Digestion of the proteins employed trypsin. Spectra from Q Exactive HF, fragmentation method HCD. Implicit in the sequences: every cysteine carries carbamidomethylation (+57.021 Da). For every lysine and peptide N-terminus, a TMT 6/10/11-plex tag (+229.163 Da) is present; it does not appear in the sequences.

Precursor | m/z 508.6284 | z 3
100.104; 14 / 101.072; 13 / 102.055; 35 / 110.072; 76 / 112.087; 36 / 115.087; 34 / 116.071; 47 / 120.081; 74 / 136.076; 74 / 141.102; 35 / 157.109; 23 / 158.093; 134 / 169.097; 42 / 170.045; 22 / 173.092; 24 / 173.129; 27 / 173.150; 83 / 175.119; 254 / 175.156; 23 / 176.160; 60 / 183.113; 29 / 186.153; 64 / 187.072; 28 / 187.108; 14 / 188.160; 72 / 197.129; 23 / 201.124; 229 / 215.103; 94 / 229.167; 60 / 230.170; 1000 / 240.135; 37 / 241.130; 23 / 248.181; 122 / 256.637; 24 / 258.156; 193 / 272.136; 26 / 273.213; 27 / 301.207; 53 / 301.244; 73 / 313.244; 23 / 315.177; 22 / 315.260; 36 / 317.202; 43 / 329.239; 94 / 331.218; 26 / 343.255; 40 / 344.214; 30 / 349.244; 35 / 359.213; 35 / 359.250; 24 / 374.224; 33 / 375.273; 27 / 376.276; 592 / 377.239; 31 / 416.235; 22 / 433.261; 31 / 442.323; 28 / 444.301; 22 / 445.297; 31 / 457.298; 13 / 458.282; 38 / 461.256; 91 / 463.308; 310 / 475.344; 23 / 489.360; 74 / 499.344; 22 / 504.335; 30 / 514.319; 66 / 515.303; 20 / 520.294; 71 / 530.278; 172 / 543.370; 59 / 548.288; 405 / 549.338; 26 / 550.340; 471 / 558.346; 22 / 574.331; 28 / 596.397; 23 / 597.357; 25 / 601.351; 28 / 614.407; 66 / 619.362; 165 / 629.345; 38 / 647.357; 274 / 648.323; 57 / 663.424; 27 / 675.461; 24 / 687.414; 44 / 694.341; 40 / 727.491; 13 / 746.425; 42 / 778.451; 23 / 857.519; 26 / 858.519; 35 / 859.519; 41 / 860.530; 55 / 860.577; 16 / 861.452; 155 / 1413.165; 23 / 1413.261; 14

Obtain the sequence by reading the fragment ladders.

The 3+ precursor ion, m/z 508.6284, has neutral mass 1522.863 Da.

y-ion series, C-terminus onward, starting at 19.018 (water plus a proton):
y1 376.276: +357.258 = K(+229.16)
y2 463.308: +87.032 = S
y3 550.340: +87.032 = S
y4 663.424: +113.084 = L/I
y5 778.451: +115.027 = D
Last y ion to MH+: 745.42 = an open gap

From a start of one proton (1.007), the b ions read from the N-terminal end:
b1 317.202: +316.195 = S with the terminal +229.16
b2 374.224: +57.022 = G
b3 461.256: +87.032 = S
b4 548.288: +87.032 = S
b5 647.357: +99.069 = V
b6 746.425: +99.068 = V
b7 861.452: +115.027 = D

The match is the peptide SGSSVVDISSK. Its calculated mass is 1522.861 Da. The masses do not tell L from I, so that choice is not read from the ladders.

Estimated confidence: 0.99
Assignments: cleaved tag = 230.170; b1 = 317.202; y1-17 = 359.250; b2 = 374.224; y1 = 376.276; a3 = 433.261; y2-18 = 445.297; b3 = 461.256; y2 = 463.308; a4 = 520.294; b4-18 = 530.278; b4 = 548.288; y3 = 550.340; a5 = 619.362; b5-18 = 629.345; b5 = 647.357; y4 = 663.424; b6 = 746.425; y5 = 778.451; b7 = 861.452